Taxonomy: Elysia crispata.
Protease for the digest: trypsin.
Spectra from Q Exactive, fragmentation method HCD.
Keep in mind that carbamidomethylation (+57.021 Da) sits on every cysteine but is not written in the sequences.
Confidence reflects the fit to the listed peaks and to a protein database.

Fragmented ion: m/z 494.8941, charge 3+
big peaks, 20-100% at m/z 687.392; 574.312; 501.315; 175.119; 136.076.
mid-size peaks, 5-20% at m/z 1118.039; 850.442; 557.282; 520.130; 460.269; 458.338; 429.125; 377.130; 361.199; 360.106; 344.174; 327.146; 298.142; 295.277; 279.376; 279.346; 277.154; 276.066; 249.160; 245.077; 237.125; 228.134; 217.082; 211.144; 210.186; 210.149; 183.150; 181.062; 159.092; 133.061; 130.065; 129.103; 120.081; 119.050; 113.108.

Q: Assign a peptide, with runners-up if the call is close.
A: DEDCLYLNVWR, confident, 99%

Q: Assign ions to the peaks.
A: Imm-Y (136.076), Imm-W (159.092), y1 (175.119), a2 (217.082), internal-LN (228.134), b2 (245.077), internal-LY-CO (249.160), internal-DC (276.066), internal-LY (277.154), y2-NH3 (344.174), b3 (360.106), y2 (361.199), y3 (460.269), b4 (520.130), y4-NH3 (557.282), y4 (574.312), y5 (687.392), y6 (850.442)